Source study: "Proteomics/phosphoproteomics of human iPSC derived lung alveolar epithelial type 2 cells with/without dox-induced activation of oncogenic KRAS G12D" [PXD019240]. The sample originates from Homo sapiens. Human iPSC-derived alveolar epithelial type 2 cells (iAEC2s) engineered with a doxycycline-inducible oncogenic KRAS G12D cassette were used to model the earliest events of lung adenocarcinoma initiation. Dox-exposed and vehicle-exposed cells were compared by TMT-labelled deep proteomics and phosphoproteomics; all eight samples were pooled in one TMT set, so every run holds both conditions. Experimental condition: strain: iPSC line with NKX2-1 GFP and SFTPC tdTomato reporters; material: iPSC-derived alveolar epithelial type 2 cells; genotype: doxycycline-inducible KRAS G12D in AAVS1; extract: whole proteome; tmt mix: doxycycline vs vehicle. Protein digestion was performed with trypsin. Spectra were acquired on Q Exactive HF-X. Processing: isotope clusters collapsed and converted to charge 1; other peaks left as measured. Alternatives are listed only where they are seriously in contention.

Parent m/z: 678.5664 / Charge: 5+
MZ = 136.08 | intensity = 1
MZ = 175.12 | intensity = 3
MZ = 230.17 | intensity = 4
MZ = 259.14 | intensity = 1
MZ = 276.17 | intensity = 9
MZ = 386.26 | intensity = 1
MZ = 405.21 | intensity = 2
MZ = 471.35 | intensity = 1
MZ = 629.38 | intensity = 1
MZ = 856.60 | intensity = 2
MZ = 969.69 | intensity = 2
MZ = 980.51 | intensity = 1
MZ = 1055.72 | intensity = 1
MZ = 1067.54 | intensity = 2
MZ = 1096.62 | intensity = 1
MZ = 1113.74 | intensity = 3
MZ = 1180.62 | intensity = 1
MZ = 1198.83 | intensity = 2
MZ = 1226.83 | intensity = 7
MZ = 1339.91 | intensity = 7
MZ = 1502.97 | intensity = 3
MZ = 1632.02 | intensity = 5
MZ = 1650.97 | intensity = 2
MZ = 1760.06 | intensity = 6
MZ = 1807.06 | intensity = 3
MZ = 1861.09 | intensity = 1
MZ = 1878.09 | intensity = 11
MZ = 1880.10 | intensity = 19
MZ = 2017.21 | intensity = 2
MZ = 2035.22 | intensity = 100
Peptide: [Acetyl]-AASK[TMT6plex]PVEAAVVAAAVPSSGSGVGGGGTAGPGTGGLPR - tentative
Measured neutral mass: 3387.796 Da
Peak labels: {"175.12": "y1", "230.17": "cleaved tag", "629.38": "b4", "1096.62": "b9"}